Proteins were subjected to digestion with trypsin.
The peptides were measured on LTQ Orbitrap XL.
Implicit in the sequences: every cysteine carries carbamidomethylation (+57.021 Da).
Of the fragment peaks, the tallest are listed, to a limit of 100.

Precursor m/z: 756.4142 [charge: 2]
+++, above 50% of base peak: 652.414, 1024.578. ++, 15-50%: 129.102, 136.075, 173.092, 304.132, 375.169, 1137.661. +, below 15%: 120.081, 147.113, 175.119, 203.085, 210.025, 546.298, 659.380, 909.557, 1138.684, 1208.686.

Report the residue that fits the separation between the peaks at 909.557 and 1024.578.
The spacing of 115.021 matches asparagine (N) with deamidation, whose residue mass is 115.027.

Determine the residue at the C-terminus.
R, that is, arginine.

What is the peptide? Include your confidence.
  TAMAIN[+0.9840]GSIPGPILR, probability 0.85
  TAMAIN[+0.9840]GSLPGPILR, probability 0.15
The I/L forms fit the peaks equally well.

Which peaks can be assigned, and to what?
y10 = 1024.578, y6 = 652.414, b4 = 375.169, b3 = 304.132, y11 = 1137.661, b2 = 173.092, y9 = 909.557, y1 = 175.119, internal AM = 203.085